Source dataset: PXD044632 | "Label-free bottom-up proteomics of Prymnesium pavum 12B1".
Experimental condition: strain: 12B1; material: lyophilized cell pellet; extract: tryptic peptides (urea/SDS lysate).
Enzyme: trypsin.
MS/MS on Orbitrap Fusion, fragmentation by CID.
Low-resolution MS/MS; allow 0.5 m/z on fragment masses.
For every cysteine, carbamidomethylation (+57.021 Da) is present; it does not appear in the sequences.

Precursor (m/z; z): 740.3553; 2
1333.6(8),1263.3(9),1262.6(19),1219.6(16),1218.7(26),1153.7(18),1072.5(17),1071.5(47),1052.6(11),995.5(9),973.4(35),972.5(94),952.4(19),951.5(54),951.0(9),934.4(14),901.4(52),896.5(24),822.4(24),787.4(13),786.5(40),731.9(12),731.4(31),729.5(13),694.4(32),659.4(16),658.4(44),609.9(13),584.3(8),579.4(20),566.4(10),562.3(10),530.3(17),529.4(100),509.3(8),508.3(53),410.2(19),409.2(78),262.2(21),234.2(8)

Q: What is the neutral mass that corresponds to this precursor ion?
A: 1478.696 Da = 2 × (m/z − 1.00728).

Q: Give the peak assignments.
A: 529.4 (y5), 658.4 (y6 +E), 729.5 (y7 +A), 786.5 (y8 +G), 901.4 (y9 +D), 972.5 (y10 +A), 1071.5 (y11 +V), 1218.7 (y12 +F), 609.9 (y12^2), 262.2 (b2 +NF), 409.2 (b3 +F), 508.3 (b4 +V), 579.4 (b5 +A), 694.4 (b6 +D), 822.4 (b8 +GA), 951.5 (b9 +E), 1262.6 (b12 +PDV), 1333.6 (b13 +A), 562.3 (b5-17), 934.4 (b9-17), 234.2 (a2), 731.4 (precursor-18^2), 410.2 (b3 iso1), 509.3 (b4 iso1), 530.3 (y5 iso1), 659.4 (y6 iso1), 787.4 (y8 iso1), 952.4 (b9 iso1), 973.4 (y10 iso1), 1072.5 (y11 iso1), 1219.6 (y12 iso1)

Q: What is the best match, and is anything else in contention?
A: NFFVADGAEPDVAK
Est. probability: 99%
Runners-up: nothing close

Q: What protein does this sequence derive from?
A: Glutamate-1-semialdehyde 2,1-aminomutase (AB1Y20_022570, A0AB34JHJ5), residues 120 to 133.

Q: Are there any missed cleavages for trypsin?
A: Missed cleavages: none.